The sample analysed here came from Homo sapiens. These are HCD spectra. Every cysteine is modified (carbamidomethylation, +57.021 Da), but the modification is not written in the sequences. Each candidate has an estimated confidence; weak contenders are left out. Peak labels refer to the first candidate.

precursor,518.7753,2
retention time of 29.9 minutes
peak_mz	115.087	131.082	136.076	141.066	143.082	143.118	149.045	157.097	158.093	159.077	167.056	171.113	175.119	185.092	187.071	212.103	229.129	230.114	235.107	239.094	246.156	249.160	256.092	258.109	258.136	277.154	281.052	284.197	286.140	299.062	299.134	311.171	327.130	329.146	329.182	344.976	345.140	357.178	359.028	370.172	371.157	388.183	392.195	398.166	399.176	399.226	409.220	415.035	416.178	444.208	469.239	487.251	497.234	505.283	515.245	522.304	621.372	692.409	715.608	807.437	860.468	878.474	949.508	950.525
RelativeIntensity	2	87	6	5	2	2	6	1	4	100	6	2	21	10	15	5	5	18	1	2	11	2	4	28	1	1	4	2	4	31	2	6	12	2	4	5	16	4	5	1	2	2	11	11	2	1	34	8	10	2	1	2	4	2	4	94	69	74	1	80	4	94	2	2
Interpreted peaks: 175.12 = y1; 246.16 = y2; 409.22 = y3; 522.30 = y4; 621.37 = y5; 692.41 = y6; 807.44 = y7; 878.47 = y8; 949.51 = y9; 159.08 = b2; 230.11 = b3; 345.14 = b4; 416.18 = b5; 515.25 = b6; 158.09 = y1-NH3; 229.13 = y2-NH3; 392.20 = y3-NH3; 505.28 = y4-NH3; 860.47 = y8-H2O; 141.07 = b2-H2O; 212.10 = b3-H2O; 327.13 = b4-H2O; 398.17 = b5-H2O; 497.23 = b6-H2O; 131.08 = a2; 388.18 = a5; 487.25 = a6; 115.09 = AA-CO internal; 143.08 = AA internal; 143.12 = AV-CO internal; 171.11 = AV internal; 187.07 = AD internal; 235.11 = YA internal; 249.16 = LY-CO internal; 258.11 = AAD internal; 277.15 = LY internal; 284.20 = AVL internal; 286.14 = DAV internal; 329.15 = AADA internal; 357.18 = ADAV internal; 399.23 = DAVL internal; 136.08 = imm Y
Best candidate: SAADAVLYAR
Confidence: near certain, 99%
Monoisotopic mass: 1035.5349 Da
Precursor error: +1.1 ppm
Matched intensity: 89%
Cleavages seen: 9 of 9
From protein: Oxidative stress-induced growth inhibitor 1 (OSGIN1, Q9UJX0)
Position in protein: 296-305
Observed mass: 1035.536 Da
Order not fixed by the main ion series: none